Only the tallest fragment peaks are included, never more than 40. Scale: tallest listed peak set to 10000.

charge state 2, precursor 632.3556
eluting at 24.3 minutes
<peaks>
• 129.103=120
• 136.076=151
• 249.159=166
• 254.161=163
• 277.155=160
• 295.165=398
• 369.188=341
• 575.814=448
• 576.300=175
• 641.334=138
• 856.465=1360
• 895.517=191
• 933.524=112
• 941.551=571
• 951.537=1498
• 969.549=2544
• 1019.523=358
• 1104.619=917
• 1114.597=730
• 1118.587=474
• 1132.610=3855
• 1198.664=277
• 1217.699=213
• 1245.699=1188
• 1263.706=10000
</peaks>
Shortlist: {"RPDGSKSKLYI": "99%"}
Molecular formula: C56H94N16O17 | Precursor mass error: -1.3 ppm | Matched intensity: 87% | Cleavages seen: 6 of 10 | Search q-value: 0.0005 | Species: Homo sapiens | Measured neutral mass: 1262.697 Da
Ions assigned: 136.076 (immonium Y) | 254.161 (b2) | 277.155 (y2-H2O) | 295.165 (y2) | 369.188 (b3) | 641.334 (b6) | 856.465 (b8) | 895.517 (y8) | 941.551 (a9) | 951.537 (b9-H2O) | 969.549 (b9) | 1104.619 (a10) | 1114.597 (b10-H2O) | 1132.610 (b10) | 1263.706 (precursor)

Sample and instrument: organism=Homo sapiens. Sample details: strain: C1R.B*07:02; material: B-lymphoblastoid cells; genotype: transfected with HLA-B*07:02; treatment: uninfected; extract: HLA class I peptides immunopurified with W6/32 antibody; fraction: pool 5. No protease was used to prepare these peptides. Analysis was carried out on Q Exactive.